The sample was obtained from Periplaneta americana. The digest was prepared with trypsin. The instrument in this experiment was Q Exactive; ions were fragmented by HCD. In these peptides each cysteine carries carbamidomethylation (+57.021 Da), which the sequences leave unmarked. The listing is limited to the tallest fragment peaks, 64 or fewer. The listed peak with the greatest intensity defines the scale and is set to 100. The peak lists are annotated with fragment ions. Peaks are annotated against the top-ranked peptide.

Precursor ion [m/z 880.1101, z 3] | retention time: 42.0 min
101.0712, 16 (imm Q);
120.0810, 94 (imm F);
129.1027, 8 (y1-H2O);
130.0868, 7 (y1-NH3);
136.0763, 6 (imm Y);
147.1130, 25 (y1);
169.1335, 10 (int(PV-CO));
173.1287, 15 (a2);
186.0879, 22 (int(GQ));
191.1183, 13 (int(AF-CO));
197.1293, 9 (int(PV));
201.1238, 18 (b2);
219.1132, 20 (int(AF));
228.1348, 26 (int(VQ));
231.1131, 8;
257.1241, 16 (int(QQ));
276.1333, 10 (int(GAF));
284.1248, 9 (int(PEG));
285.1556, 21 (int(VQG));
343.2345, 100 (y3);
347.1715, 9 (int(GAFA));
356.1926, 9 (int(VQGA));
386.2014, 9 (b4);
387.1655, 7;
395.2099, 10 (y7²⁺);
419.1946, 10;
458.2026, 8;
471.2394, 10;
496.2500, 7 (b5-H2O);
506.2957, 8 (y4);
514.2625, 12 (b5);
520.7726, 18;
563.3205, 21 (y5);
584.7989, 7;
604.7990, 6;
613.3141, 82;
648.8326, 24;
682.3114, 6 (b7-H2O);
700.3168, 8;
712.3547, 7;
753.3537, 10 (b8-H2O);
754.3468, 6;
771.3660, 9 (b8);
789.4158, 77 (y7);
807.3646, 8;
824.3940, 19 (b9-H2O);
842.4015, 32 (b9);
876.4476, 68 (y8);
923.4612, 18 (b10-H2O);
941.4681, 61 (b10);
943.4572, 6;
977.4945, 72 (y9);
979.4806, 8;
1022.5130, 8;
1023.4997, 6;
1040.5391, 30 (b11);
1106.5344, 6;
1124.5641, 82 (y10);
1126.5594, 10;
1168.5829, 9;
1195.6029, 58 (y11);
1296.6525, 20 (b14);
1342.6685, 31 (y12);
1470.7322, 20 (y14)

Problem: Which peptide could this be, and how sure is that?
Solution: SLGQQGEAAVVQGAFAFTSPEGYPVK
Reliability: confident, 99%
Not ruled out: none found